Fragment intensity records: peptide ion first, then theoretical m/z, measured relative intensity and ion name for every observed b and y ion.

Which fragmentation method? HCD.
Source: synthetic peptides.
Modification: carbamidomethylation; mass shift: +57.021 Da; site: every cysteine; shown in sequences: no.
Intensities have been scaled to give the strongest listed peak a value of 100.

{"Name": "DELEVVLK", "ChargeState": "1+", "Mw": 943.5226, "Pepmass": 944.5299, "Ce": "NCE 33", "peaks": [[147.113, 14, "y1"], [245.077, 35, "b2"], [260.197, 21, "y2"], [358.161, 43, "b3"], [359.265, 22, "y3"], [458.334, 13, "y4"], [487.203, 100, "b4"], [586.272, 55, "b5"], [587.376, 6, "y5"], [685.340, 17, "b6"], [700.460, 4, "y6"], [829.503, 3, "y7"]]}

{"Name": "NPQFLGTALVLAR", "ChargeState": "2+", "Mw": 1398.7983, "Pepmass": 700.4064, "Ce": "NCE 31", "peaks": [[175.119, 6, "y1"], [212.103, 8, "b2"], [246.156, 4, "y2"], [340.162, 31, "b3"], [359.240, 10, "y3"], [458.309, 8, "y4"], [487.230, 14, "b4"], [571.393, 12, "y5"], [600.314, 5, "b5"], [642.430, 17, "y6"], [643.385, 16, "y12 2+"], [657.336, 1, "b6"], [743.477, 16, "y7"], [800.499, 100, "y8"], [913.583, 68, "y9"], [1060.651, 64, "y10"], [1188.710, 14, "y11"]]}

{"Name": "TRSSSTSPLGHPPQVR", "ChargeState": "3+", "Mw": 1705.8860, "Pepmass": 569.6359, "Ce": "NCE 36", "peaks": [[175.119, 8, "y1"], [250.153, 3, "y4 2+"], [258.156, 1, "b2"], [298.679, 19, "y5 2+"], [367.209, 6, "y6 2+"], [395.720, 3, "y7 2+"], [402.696, 3, "b8 2+"], [499.299, 26, "y4"], [500.788, 2, "y9 2+"], [519.252, 3, "b5"], [556.278, 3, "b11 2+"], [596.352, 100, "y5"], [620.300, 4, "b6"], [707.332, 21, "b7"], [733.410, 5, "y6"], [790.432, 13, "y7"], [903.516, 5, "y8"], [917.469, 7, "b9"], [974.490, 43, "b10"], [1000.569, 2, "y9"], [1111.549, 7, "b11"]]}

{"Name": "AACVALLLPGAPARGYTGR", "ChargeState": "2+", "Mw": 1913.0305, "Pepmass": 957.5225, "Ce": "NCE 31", "peaks": [[175.119, 39, "y1"], [303.112, 32, "b3"], [402.181, 30, "b4"], [473.218, 50, "b5"], [551.791, 33, "y11 2+"], [553.273, 24, "y5"], [586.302, 74, "b6"], [608.333, 12, "y12 2+"], [664.875, 12, "y13 2+"], [699.386, 50, "b7"], [721.417, 9, "y14 2+"], [756.936, 9, "y15 2+"], [806.470, 13, "y16 2+"], [812.470, 14, "b8"], [886.485, 9, "y17 2+"], [922.004, 11, "y18 2+"], [948.501, 49, "y9"], [1102.575, 100, "y11"], [1215.659, 25, "y12"], [1328.743, 9, "y13"], [1739.926, 9, "b18"]]}

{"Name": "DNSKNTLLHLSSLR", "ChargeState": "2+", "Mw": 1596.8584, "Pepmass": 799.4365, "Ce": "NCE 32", "peaks": [[175.119, 29, "y1"], [230.077, 31, "b2"], [317.109, 11, "b3"], [375.235, 11, "y3"], [445.204, 6, "b4"], [462.267, 37, "y4"], [559.247, 14, "b5"], [575.351, 37, "y5"], [577.338, 6, "y10 2+"], [641.385, 37, "y11 2+"], [660.295, 6, "b6"], [684.902, 26, "y12 2+"], [712.410, 100, "y6"], [741.923, 26, "y13 2+"], [825.494, 71, "y7"], [886.463, 9, "b8"], [938.578, 37, "y8"], [1023.522, 9, "b9"], [1039.626, 60, "y9"], [1153.669, 97, "y10"], [1281.764, 9, "y11"], [1368.796, 9, "y12"]]}

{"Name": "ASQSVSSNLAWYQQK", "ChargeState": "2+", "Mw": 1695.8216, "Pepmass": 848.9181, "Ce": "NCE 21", "peaks": [[147.113, 9, "y1"], [275.171, 19, "y2"], [287.135, 7, "b3"], [374.167, 16, "b4"], [403.230, 33, "y3"], [473.235, 26, "b5"], [560.267, 9, "b6"], [566.293, 70, "y4"], [647.299, 2, "b7"], [752.373, 53, "y5"], [769.884, 19, "y13 2+"], [813.400, 5, "y14 2+"], [823.410, 44, "y6"], [874.427, 19, "b9"], [936.494, 14, "y7"], [945.464, 16, "b10"], [1050.537, 14, "y8"], [1131.543, 14, "b11"], [1137.569, 26, "y9"], [1224.601, 100, "y10"], [1294.606, 9, "b12"], [1323.669, 12, "y11"], [1410.701, 16, "y12"], [1422.665, 5, "b13"], [1550.723, 5, "b14"]]}

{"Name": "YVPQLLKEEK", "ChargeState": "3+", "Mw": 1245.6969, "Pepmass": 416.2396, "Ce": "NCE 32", "peaks": [[147.113, 31, "y1"], [263.139, 21, "b2"], [276.155, 24, "y2"], [323.692, 1, "y5 2+"], [380.234, 1, "y6 2+"], [405.198, 15, "y3"], [444.263, 6, "y7 2+"], [492.790, 100, "y8 2+"], [533.293, 26, "y4"], [542.324, 3, "y9 2+"], [646.377, 34, "y5"], [759.461, 69, "y6"], [887.520, 21, "y7"]]}

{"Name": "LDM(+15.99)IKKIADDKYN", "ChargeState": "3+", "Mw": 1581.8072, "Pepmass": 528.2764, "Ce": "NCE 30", "peaks": [[133.061, 100, "y1"], [229.118, 38, "b2"], [296.124, 18, "y2"], [373.217, 10, "b6 2+"], [376.154, 23, "b3"], [424.219, 7, "y3"], [429.760, 27, "b7 2+"], [539.246, 24, "y4"], [547.796, 17, "y9 2+"], [580.305, 8, "b10 2+"], [604.338, 15, "y10 2+"], [644.352, 15, "b11 2+"], [654.273, 38, "y5"], [677.855, 42, "y11 2+"], [725.310, 44, "y6"], [725.884, 24, "b12 2+"], [735.369, 83, "y12 2+"], [745.428, 22, "b6"], [966.489, 11, "y8"]]}

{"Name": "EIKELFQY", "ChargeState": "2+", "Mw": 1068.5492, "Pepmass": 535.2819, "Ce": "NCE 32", "peaks": [[182.081, 100, "y1"], [243.134, 18, "b2"], [310.140, 15, "y2"], [371.229, 21, "b3"], [500.271, 27, "b4"], [613.356, 19, "b5"], [760.424, 18, "b6"], [827.430, 20, "y6"], [888.483, 6, "b7"]]}

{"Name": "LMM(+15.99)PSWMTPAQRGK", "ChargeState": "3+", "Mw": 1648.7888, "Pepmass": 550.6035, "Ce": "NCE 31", "peaks": [[147.113, 18, "y1"], [204.134, 2, "y2"], [245.132, 34, "b2"], [328.696, 29, "y6 2+"], [360.235, 3, "y3"], [379.219, 13, "y7 2+"], [392.167, 10, "b3"], [444.740, 2, "y8 2+"], [488.294, 7, "y4"], [537.779, 5, "y9 2+"], [559.331, 10, "y5"], [576.252, 3, "b5"], [581.295, 7, "y10 2+"], [629.822, 56, "y11 2+"], [656.384, 100, "y6"], [703.339, 50, "y12 2+"], [757.432, 62, "y7"], [762.331, 14, "b6"], [768.860, 11, "y13 2+"], [888.472, 12, "y8"], [893.372, 5, "b7"], [994.419, 2, "b8"], [1074.551, 6, "y9"], [1161.583, 4, "y10"], [1258.636, 4, "y11"]]}

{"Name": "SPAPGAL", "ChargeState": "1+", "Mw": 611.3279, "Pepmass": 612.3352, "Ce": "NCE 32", "peaks": [[132.102, 1, "y1"], [185.092, 11, "b2"], [203.139, 6, "y2"], [256.129, 11, "b3"], [260.160, 4, "y3"], [353.182, 2, "b4"], [357.213, 100, "y4"], [410.203, 2, "b5"], [428.250, 7, "y5"], [481.241, 6, "b6"], [525.303, 2, "y6"]]}

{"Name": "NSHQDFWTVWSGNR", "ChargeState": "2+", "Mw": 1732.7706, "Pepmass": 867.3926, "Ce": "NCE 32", "peaks": [[175.119, 18, "y1"], [202.082, 3, "b2"], [289.162, 3, "y2"], [339.141, 54, "b3"], [346.183, 18, "y3"], [433.215, 45, "y4"], [467.200, 30, "b4"], [582.227, 32, "b5"], [619.295, 72, "y5"], [698.326, 2, "y11 2+"], [718.363, 41, "y6"], [729.295, 23, "b6"], [766.855, 85, "y12 2+"], [810.371, 10, "y13 2+"], [819.411, 81, "y7"], [915.374, 10, "b7"], [1005.490, 70, "y8"], [1016.422, 5, "b8"], [1115.490, 5, "b9"], [1152.558, 68, "y9"], [1267.585, 100, "y10"], [1301.570, 2, "b10"], [1395.644, 84, "y11"], [1532.703, 6, "y12"]]}

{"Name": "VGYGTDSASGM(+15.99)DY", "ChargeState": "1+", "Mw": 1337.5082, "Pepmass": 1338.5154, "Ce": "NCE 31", "peaks": [[182.081, 14, "y1"], [297.108, 36, "y2"], [320.160, 23, "b3"], [377.182, 14, "b4"], [444.144, 81, "y3"], [588.197, 100, "y5"], [593.257, 67, "b6"], [659.234, 55, "y6"], [680.289, 38, "b7"], [746.266, 63, "y7"], [751.326, 47, "b8"], [838.358, 30, "b9"], [861.293, 18, "y8"], [1019.362, 20, "y10"], [1157.442, 30, "b12"], [1239.447, 19, "y12"]]}

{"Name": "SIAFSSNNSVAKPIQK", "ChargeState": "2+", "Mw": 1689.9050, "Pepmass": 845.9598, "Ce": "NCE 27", "peaks": [[147.113, 8, "y1"], [201.123, 30, "b2"], [272.160, 51, "b3"], [275.171, 16, "y2"], [388.255, 3, "y3"], [419.229, 9, "b4"], [485.308, 100, "y4"], [506.261, 5, "b5"], [549.817, 2, "y10 2+"], [593.333, 7, "y11 2+"], [613.403, 21, "y5"], [636.849, 23, "y12 2+"], [684.440, 26, "y6"], [707.336, 2, "b7"], [710.383, 44, "y13 2+"], [745.902, 74, "y14 2+"], [783.509, 9, "y7"], [802.444, 2, "y15 2+"], [821.379, 4, "b8"], [870.541, 13, "y8"], [908.411, 4, "b9"], [984.584, 11, "y9"], [1007.479, 4, "b10"], [1078.516, 5, "b11"], [1098.627, 15, "y10"], [1185.659, 25, "y11"], [1206.611, 7, "b12"], [1272.691, 40, "y12"], [1303.664, 1, "b13"], [1416.748, 7, "b14"], [1419.759, 14, "y13"], [1490.796, 11, "y14"], [1544.807, 3, "b15"]]}